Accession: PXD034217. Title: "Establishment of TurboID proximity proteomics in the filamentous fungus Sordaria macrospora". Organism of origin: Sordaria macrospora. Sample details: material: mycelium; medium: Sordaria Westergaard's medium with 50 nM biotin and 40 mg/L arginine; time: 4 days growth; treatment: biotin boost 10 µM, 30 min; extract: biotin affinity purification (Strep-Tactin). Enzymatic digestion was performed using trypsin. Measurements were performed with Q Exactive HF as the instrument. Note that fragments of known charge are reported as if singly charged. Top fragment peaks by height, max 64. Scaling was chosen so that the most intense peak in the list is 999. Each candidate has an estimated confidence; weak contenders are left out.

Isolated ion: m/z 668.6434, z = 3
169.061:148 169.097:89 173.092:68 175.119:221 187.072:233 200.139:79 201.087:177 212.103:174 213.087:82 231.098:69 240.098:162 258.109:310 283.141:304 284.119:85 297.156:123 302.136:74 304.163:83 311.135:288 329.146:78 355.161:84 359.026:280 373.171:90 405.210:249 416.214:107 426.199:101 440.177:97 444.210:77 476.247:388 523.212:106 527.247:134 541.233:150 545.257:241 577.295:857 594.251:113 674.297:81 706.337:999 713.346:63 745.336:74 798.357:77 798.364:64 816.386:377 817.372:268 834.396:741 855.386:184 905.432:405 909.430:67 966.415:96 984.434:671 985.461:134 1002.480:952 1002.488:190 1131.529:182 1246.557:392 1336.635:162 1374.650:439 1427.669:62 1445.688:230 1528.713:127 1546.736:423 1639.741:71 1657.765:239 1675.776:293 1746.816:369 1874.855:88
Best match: EGAAETAKDEPAQETATER
Confidence: very high
PTMs: none
Calculated monoisotopic mass: 2002.9080 Da
Cleavages seen: 17 of 18
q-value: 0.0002
Organism: Sordaria macrospora
Order not shown by the fragments: E1-G2
Ions assigned: 169.06 (b2-H2O) | 169.10 (PA internal) | 173.09 (TA internal) | 175.12 (y1) | 187.07 (b2) | 200.14 (AK internal) | 201.09 (AE internal) | 213.09 (ET-H2O internal) | 231.10 (ET internal) | 240.10 (b3-H2O) | 258.11 (b3) | 297.16 (PAQ internal) | 302.14 (AET internal) | 304.16 (y2) | 311.14 (b4-H2O) | 329.15 (b4) | 355.16 (KDE-H2O internal) | 373.17 (KDE internal) | 405.21 (y3) | 416.21 (TAKD internal) | 426.20 (EPAQ internal) | 440.18 (b5-H2O) | 444.21 (AKDE internal) | 476.25 (y4) | 527.25 (PAQET internal) | 577.30 (y5) | 706.34 (y6) | 816.39 (y7-H2O) | 817.37 (y7-NH3) | 834.40 (y7) | 855.39 (b9-H2O) | 905.43 (y8) | 909.43 (y17++) | 984.43 (b10-H2O) | 985.46 (y9-NH3) | 1002.49 (y9) | 1131.53 (y10) | 1246.56 (y11) | 1374.65 (y12) | 1427.67 (y13-H2O) | 1445.69 (y13) | 1528.71 (y14-H2O) | 1546.74 (y14) | 1657.77 (y15-H2O) | 1675.78 (y15) | 1746.82 (y16)